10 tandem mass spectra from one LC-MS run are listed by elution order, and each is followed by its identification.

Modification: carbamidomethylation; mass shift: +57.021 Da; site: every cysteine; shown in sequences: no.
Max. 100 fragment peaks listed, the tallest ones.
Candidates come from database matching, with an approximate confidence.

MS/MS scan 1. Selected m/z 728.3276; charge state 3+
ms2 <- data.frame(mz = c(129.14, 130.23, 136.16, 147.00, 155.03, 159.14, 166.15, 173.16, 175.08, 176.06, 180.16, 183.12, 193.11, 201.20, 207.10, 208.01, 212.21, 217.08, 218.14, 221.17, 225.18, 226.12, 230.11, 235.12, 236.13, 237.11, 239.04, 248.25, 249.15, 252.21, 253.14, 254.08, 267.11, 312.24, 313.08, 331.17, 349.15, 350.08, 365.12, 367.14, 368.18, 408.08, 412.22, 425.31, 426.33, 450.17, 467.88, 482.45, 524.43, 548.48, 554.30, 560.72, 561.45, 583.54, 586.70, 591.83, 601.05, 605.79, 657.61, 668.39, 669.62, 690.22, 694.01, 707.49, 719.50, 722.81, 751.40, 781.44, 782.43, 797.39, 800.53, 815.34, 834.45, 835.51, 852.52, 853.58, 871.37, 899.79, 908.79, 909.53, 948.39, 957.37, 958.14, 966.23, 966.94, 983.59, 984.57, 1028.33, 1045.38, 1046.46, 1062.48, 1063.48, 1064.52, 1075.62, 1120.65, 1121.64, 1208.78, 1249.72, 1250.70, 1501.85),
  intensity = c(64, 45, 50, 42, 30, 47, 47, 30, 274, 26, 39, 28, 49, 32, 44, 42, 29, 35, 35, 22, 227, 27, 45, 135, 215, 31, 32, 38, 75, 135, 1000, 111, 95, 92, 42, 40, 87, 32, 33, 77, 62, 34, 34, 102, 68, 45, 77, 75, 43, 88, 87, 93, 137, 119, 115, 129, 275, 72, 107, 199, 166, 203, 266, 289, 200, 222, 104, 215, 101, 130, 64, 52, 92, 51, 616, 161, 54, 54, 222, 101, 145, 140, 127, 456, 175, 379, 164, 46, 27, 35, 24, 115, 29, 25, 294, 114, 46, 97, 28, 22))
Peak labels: {"y1": 175.08, "y2": 312.24, "y3": 425.31, "y4": 554.30, "y5": 668.39, "y6": 781.44, "y7": 852.52, "y8": 983.59, "y9": 1120.65, "y9++": 560.72, "y10": 1249.72, "y11++": 694.01, "y12": 1501.85, "y12++": 751.40, "y15++": 908.79, "y16++": 966.23, "y17+++": 690.22, "b2": 253.14, "b3": 367.14, "b7": 797.39, "b9": 1063.48, "b10++": 601.05, "b14++": 815.34, "y7-H2O": 834.45, "b2-H2O": 235.12, "b3-H2O": 349.15, "b9-NH3": 1046.46, "b10-H2O++": 591.83, "a2": 225.18, "y6 isotope": 782.43, "y7 isotope": 853.58, "y8 isotope": 984.57, "b9 isotope": 1064.52, "y9 isotope": 1121.64, "y10 isotope": 1250.70}
Top hit: DHNDTVDHEHMALNEIHR
Confidence: 99%
Molecular formula: C89H135N31O32S
Calculated monoisotopic mass: 2181.9610 Da
Precursor mass error: -0.0 ppm
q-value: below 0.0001

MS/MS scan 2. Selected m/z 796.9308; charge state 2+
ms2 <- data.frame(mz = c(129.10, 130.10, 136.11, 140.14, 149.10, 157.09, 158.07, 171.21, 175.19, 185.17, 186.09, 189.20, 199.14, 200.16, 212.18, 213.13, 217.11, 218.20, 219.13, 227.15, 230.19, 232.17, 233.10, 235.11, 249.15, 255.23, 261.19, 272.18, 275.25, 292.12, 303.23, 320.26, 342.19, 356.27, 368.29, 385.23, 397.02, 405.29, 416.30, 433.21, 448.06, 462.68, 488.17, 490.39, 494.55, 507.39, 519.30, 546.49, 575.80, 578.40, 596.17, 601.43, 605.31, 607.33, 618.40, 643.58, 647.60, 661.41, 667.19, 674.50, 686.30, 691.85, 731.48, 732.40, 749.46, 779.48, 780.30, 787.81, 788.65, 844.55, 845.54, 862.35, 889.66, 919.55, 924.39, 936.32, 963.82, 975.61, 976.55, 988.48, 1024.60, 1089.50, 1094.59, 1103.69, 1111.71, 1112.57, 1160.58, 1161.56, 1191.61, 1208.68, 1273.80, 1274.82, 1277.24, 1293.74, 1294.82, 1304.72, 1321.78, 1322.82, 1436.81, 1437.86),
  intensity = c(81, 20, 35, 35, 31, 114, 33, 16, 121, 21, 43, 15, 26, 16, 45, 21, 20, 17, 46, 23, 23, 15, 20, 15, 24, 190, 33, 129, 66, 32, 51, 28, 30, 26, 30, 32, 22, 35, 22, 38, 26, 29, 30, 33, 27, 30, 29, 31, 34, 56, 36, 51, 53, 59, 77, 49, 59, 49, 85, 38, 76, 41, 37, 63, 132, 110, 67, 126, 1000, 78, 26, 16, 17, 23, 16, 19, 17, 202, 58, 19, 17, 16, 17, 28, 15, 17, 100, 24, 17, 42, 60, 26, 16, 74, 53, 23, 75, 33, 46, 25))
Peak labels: {"y1": 175.19, "y2": 272.18, "y3": 385.23, "y6": 749.46, "y8": 975.61, "y9": 1103.69, "y10": 1160.58, "y11": 1273.80, "y12": 1436.81, "b2": 320.26, "b4": 490.39, "b5": 618.40, "b7": 844.55, "b9": 1094.59, "b10": 1208.68, "b11": 1321.78, "y1-H2O": 157.09, "y2-NH3": 255.23, "y3-NH3": 368.29, "y6-H2O": 731.48, "y6-NH3": 732.40, "b2-NH3": 303.23, "b3-NH3": 416.30, "b5-NH3": 601.43, "b10-NH3": 1191.61, "b11-NH3": 1304.72, "a1": 129.10, "a3": 405.29, "a11": 1293.74, "parent-H2O++": 787.81, "imm(Y)": 136.11, "b7 isotope": 845.54, "y8 isotope": 976.55, "y10 isotope": 1161.56, "y11 isotope": 1274.82, "b11 isotope": 1322.82, "y12 isotope": 1437.86}
Top hit: RYIGKPEYSNLPR
Confidence: 99%
Molecular formula: C72H113N21O20
Calculated monoisotopic mass: 1591.8471 Da
Precursor mass error: -0.0 ppm
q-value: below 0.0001
Species: Mycolicibacterium smegmatis

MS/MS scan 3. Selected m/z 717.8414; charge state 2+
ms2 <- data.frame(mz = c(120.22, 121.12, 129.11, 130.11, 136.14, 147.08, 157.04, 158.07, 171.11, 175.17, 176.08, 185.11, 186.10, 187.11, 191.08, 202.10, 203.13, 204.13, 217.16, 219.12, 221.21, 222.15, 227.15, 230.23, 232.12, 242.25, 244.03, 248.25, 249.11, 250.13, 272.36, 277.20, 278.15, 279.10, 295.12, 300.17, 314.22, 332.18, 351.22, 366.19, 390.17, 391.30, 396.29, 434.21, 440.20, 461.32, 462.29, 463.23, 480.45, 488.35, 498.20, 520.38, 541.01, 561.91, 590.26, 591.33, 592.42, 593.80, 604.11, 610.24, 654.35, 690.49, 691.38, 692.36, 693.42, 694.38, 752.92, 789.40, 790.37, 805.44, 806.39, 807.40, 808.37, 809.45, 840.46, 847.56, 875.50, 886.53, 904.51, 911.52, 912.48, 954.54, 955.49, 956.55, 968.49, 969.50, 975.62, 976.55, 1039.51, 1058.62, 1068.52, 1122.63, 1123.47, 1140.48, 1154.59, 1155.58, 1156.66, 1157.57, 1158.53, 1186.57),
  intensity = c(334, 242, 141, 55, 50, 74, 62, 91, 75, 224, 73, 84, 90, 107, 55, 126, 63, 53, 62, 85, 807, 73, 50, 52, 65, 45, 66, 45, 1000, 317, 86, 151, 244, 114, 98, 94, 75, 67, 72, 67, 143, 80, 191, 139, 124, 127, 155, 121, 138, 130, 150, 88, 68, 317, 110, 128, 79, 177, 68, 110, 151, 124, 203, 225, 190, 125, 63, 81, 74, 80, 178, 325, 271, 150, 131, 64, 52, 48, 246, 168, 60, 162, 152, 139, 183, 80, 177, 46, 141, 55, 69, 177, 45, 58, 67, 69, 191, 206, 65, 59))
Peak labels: {"y1": 147.08, "y4": 498.20, "y8": 911.52, "y9": 968.49, "y10": 1039.51, "y10++": 520.38, "y11": 1186.57, "y11++": 593.80, "b2": 249.11, "b3": 396.29, "y1-H2O": 129.11, "y2-NH3": 277.20, "a2": 221.21, "imm(F)": 120.22, "y8 isotope": 912.48, "y9 isotope": 969.50}
Top hit: TFFAGGDLKGM[Oxidation]M[Oxidation]K
Confidence: 99%
Molecular formula: C63H99N15O19S2
Calculated monoisotopic mass: 1433.6683 Da
Precursor mass error: -0.0 ppm
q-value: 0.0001
Species: Mycolicibacterium smegmatis

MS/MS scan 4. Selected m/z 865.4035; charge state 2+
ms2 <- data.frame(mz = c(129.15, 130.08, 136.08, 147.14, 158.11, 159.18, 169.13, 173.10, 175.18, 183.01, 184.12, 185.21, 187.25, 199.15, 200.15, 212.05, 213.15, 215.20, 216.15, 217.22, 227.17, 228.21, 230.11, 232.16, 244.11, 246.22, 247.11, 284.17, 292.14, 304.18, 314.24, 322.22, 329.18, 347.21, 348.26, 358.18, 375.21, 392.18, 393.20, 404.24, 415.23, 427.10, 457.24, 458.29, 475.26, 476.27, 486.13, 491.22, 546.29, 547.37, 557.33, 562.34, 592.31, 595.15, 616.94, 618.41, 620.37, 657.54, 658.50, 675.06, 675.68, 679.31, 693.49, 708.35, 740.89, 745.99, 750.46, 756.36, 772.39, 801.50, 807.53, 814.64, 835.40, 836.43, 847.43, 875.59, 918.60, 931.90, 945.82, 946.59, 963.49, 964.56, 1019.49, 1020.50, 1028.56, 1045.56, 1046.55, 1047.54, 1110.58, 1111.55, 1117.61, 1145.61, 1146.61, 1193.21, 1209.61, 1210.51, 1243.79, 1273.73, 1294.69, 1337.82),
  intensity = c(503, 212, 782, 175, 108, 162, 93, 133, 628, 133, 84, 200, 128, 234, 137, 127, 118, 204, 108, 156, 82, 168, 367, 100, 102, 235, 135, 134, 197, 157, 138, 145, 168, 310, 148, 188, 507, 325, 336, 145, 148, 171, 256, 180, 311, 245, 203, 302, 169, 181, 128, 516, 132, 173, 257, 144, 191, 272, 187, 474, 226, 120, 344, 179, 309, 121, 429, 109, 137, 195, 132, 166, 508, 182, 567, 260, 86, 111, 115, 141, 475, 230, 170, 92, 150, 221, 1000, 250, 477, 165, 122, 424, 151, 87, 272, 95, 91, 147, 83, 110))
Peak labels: {"y1": 175.18, "y2": 246.22, "y3": 347.21, "y4": 475.26, "y5": 562.34, "y7": 835.40, "y8": 963.49, "y9": 1110.58, "y10": 1209.61, "y13++": 801.50, "b2": 129.15, "b3": 292.14, "b4": 393.20, "b6": 620.37, "y1-NH3": 158.11, "y2-H2O": 228.21, "y3-H2O": 329.18, "y4-H2O": 457.24, "b4-H2O": 375.21, "a6": 592.31, "imm(Y)": 136.08, "y7 isotope": 836.43, "y8 isotope": 964.56, "y9 isotope": 1111.55, "y10 isotope": 1210.51}
Top hit: AGYTQVM[Oxidation]QCLSQTAR
Confidence: 99%
Molecular formula: C70H116N22O25S2
Calculated monoisotopic mass: 1728.7923 Da
Precursor mass error: +0.1 ppm
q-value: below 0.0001

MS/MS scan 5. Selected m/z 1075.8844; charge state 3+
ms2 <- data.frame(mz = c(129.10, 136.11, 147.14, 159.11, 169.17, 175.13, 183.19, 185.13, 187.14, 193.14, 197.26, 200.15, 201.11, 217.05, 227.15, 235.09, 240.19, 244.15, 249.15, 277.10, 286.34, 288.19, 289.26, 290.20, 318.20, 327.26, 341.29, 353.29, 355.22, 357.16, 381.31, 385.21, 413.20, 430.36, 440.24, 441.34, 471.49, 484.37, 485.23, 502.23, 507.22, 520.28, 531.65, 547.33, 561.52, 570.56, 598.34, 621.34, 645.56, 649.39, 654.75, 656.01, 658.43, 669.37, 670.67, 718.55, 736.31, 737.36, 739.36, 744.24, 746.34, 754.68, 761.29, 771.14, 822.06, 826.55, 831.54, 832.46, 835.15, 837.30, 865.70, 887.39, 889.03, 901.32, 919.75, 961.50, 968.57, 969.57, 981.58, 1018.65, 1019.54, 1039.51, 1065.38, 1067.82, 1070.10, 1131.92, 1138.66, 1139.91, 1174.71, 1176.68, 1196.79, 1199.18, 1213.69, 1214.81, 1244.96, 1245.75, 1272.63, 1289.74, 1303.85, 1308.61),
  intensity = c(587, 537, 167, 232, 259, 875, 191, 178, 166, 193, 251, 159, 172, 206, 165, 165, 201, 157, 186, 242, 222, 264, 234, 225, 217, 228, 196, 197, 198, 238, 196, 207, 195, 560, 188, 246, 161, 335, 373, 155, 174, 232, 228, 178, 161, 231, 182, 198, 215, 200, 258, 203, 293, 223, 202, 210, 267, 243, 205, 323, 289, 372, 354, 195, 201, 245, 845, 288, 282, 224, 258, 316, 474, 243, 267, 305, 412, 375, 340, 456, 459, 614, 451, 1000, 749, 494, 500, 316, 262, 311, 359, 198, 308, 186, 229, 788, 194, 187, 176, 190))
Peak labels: {"y1": 175.13, "y4": 430.36, "y9": 831.54, "y10": 968.57, "y11": 1039.51, "y11++": 520.28, "y12": 1138.66, "y22++": 1067.82, "y23++": 1131.92, "y25++": 1245.75, "b3": 318.20, "b6": 621.34, "b7": 736.31, "y21++ or y30+++": 1019.54, "parent-H2O+++": 1070.10, "y9 isotope": 832.46}
Top hit: LGFTDSDVEKPGSDKLIDAVVAHGTAGDIAAR
Confidence: 99%
Molecular formula: C139H225N39O49
Calculated monoisotopic mass: 3224.6313 Da
Precursor mass error: +0.0 ppm
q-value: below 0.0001
Species: Mycolicibacterium smegmatis

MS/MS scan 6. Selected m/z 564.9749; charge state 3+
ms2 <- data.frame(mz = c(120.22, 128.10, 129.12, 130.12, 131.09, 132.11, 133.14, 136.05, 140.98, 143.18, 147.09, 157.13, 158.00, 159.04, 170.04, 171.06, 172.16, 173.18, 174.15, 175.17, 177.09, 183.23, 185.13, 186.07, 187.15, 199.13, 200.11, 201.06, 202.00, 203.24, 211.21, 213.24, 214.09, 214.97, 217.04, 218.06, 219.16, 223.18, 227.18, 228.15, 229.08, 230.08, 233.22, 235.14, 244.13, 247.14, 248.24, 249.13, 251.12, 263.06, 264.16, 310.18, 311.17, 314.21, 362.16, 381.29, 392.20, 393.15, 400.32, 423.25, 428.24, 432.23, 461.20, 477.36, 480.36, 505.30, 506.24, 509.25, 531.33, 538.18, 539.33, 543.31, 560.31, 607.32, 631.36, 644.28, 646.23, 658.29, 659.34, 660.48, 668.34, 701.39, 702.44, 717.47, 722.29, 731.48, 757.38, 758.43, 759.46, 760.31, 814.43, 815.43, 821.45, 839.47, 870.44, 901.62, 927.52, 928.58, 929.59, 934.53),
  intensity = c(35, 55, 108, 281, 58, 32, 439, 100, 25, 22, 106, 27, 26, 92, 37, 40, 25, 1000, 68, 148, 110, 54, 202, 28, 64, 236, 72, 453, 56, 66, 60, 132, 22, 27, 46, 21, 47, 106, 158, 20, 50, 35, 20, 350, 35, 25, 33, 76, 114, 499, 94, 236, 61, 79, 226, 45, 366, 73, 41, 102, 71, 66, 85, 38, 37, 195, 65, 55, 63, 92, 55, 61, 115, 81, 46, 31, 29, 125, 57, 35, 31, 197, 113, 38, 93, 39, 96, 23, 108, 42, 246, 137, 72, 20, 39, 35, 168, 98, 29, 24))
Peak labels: {"y1": 175.17, "y5": 607.32, "y6": 722.29, "y7": 821.45, "y8": 934.53, "b2": 251.12, "b4": 461.20, "b5": 560.31, "b6": 631.36, "b7": 759.46, "b2-H2O": 233.22, "b13-H2O++": 701.39, "a2": 223.18, "b7 isotope": 760.31}
Top hit: HIPLVAQLVDDAM[Oxidation]VR
Confidence: 90%
Molecular formula: C74H125N21O22S
Calculated monoisotopic mass: 1691.9029 Da
Precursor mass error: -0.0 ppm
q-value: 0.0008
Species: Mycolicibacterium smegmatis

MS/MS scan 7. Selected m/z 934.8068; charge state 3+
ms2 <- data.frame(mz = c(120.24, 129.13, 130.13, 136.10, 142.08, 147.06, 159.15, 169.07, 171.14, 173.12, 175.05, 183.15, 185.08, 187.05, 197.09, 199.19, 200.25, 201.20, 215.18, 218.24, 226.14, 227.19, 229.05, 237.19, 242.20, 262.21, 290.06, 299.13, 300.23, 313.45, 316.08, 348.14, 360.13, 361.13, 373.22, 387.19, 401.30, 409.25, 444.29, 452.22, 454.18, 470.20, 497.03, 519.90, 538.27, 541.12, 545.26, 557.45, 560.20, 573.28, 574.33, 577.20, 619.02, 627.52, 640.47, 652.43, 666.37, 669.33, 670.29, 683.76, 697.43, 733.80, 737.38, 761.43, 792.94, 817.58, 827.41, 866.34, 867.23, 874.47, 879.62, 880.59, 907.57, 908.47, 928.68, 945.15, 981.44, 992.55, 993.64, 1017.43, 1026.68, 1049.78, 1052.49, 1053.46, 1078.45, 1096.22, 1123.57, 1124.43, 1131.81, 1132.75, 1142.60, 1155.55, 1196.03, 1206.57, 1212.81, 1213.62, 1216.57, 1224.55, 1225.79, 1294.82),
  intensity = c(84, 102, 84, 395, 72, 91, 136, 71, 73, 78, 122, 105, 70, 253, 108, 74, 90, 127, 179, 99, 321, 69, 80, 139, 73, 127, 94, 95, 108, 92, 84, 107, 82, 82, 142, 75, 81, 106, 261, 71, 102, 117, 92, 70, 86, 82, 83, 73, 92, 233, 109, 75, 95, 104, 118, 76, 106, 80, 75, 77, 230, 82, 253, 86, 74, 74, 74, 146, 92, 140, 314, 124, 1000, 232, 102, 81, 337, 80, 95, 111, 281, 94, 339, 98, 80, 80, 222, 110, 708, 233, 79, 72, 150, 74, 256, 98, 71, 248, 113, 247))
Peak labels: {"y1": 175.05, "y2": 262.21, "y3": 409.25, "y4": 538.27, "y5": 666.37, "y6": 737.38, "y7": 866.34, "y8": 981.44, "y9": 1052.49, "y10": 1123.57, "y11": 1224.55, "b3++": 171.14, "b7": 697.43, "b9": 907.57, "b12++": 640.47, "y11-H2O": 1206.57, "a1": 129.13, "a2": 242.20, "imm(F)": 120.24, "y7 isotope": 867.23, "b9 isotope": 908.47, "y10 isotope": 1124.43}
Top hit: RLADLGAPIPQFAEVTAADEAQEFSR
Confidence: 99%
Molecular formula: C123H192N34O41
Calculated monoisotopic mass: 2801.3984 Da
Precursor mass error: +0.1 ppm
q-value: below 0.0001
Species: Mycolicibacterium smegmatis

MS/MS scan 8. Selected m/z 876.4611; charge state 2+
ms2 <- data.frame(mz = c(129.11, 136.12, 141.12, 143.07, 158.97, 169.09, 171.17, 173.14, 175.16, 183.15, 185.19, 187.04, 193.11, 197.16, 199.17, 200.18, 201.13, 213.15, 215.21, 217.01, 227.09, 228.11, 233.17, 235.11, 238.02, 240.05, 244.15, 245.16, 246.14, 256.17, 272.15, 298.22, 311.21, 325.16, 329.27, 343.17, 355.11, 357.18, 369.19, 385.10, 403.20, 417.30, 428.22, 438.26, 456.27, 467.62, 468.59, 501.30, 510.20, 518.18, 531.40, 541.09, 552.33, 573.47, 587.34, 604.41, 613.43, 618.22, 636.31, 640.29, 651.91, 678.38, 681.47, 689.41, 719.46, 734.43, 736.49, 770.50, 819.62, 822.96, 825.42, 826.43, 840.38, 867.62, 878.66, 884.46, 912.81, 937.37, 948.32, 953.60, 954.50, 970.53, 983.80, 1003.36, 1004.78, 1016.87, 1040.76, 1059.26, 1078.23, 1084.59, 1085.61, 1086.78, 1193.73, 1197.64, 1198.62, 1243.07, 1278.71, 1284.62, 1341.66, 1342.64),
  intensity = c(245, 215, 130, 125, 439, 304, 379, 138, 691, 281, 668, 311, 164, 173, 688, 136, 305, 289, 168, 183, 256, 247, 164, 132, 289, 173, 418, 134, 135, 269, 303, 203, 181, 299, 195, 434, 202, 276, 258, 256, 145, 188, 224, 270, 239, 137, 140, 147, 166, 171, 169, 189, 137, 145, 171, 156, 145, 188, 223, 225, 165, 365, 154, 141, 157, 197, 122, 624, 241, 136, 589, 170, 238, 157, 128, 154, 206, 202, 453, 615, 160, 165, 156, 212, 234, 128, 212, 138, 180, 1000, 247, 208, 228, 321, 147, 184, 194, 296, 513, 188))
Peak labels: {"y1": 175.16, "y3": 417.30, "y5": 531.40, "y6": 678.38, "y7": 825.42, "y8": 953.60, "y9": 1084.59, "y10": 1197.64, "y11": 1284.62, "y12": 1341.66, "y14++": 770.50, "b2": 213.15, "b12": 1278.71, "y4-H2O": 456.27, "a2": 185.19, "parent-H2O++": 867.62, "y7 isotope": 826.43, "y8 isotope": 954.50, "y9 isotope": 1085.61, "y10 isotope": 1198.62, "y12 isotope": 1342.64}
Top hit: VLPTGSIMQFFGGIER
Confidence: 99%
Molecular formula: C80H126N20O22S
Calculated monoisotopic mass: 1750.9076 Da
Precursor mass error: +0.0 ppm
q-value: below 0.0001
Species: Mycolicibacterium smegmatis

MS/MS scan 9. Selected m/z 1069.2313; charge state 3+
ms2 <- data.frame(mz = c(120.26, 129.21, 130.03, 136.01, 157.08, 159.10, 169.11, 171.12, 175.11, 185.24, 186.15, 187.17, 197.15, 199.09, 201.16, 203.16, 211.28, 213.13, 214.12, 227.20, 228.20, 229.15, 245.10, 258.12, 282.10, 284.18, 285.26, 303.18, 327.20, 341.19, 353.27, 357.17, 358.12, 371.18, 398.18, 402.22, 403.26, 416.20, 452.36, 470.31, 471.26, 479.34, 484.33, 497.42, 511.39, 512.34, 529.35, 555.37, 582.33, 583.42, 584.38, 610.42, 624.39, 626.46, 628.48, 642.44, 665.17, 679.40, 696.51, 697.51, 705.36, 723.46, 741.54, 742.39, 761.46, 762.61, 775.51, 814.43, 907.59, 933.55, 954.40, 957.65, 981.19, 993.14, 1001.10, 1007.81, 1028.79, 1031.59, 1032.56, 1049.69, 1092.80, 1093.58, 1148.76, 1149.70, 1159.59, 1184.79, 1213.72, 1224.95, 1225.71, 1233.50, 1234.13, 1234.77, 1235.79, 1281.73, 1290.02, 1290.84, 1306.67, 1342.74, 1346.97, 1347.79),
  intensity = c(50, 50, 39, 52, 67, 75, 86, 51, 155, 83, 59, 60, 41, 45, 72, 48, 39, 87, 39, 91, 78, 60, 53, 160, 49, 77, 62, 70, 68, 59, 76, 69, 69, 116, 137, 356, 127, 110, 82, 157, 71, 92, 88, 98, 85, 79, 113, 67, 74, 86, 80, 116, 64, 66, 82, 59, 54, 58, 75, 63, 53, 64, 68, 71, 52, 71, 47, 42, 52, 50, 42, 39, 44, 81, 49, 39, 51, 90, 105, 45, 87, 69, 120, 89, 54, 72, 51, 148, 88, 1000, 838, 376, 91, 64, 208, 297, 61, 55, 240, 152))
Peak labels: {"y1": 175.11, "y2": 303.18, "y6": 761.46, "y8": 1031.59, "y13++": 814.43, "y14++": 907.59, "y18++": 1092.80, "y20++": 1184.79, "y21++": 1233.50, "y22++": 1290.02, "b3": 258.12, "b7": 628.48, "b8": 741.54, "b8++": 371.18, "b4-H2O": 327.20, "b7-H2O": 610.42, "b8-H2O": 723.46, "y3 or b5": 402.22, "imm(Y)": 136.01, "imm(W)": 159.10}
Top hit: VGTSGLLLPAISLGLWYNFGDNRPFDVQR
Confidence: 99%
Molecular formula: C148H225N39O41
Calculated monoisotopic mass: 3204.6720 Da
Precursor mass error: +0.0 ppm
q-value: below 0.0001
Species: Mycolicibacterium smegmatis

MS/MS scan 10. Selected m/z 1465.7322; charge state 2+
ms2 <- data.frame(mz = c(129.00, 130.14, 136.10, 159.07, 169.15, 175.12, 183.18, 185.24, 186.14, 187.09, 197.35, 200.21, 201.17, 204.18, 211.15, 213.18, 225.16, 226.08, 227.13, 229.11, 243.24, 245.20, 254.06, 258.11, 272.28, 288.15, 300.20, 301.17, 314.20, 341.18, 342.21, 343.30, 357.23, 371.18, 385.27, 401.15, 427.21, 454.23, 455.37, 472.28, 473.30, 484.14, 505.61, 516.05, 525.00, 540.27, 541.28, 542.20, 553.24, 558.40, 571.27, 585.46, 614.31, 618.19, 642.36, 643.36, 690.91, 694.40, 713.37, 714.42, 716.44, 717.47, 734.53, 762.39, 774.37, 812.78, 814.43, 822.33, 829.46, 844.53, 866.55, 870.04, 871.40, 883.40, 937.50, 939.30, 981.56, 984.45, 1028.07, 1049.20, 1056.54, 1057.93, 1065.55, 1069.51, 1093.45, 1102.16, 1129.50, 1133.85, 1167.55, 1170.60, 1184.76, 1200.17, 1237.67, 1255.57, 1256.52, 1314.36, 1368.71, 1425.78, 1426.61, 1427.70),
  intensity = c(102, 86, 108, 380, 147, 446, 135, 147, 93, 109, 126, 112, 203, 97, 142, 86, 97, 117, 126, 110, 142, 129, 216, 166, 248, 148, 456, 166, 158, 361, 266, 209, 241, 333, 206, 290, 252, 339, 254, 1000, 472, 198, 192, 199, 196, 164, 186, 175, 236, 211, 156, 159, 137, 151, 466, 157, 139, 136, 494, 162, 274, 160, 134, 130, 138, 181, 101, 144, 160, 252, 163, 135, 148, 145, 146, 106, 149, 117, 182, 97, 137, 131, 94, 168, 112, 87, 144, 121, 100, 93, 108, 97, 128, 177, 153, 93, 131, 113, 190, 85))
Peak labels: {"y1": 175.12, "y5": 585.46, "y6": 642.36, "y7": 713.37, "y10": 1069.51, "y11": 1255.57, "y12": 1368.71, "y13": 1425.78, "y16++": 870.04, "b2": 300.20, "b3": 371.18, "b5": 571.27, "b6": 734.53, "y3-H2O": 357.23, "y11-H2O": 1237.67, "b4-H2O": 454.23, "b5-H2O": 553.24, "b6-H2O": 716.44, "b7-H2O": 829.46, "y4 or b4": 472.28, "imm(Y)": 136.10, "imm(W)": 159.07, "y6 isotope": 643.36, "y7 isotope": 714.42, "b6-H2O isotope": 717.47, "y11 isotope": 1256.52}
Top hit: LWATVYLDDDEAIGLWQEVAGLPAER
Confidence: 99%
Molecular formula: C134H200N32O42
Calculated monoisotopic mass: 2929.4498 Da
Precursor mass error: +0.0 ppm
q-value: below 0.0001
Species: Mycolicibacterium smegmatis

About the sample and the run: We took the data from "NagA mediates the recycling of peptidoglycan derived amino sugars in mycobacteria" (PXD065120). The sample was obtained from Mycolicibacterium smegmatis. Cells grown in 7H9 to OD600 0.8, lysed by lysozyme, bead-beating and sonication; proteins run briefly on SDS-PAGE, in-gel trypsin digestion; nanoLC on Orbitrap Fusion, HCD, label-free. Sample conditions: material: whole cells; medium: Middlebrook 7H9; time: mid-exponential phase (OD600 0.8); genotype: wild type. The proteins underwent trypsin digestion. Tandem mass spectra were obtained on Orbitrap Fusion. Expect fragment mass errors of up to 0.5 m/z.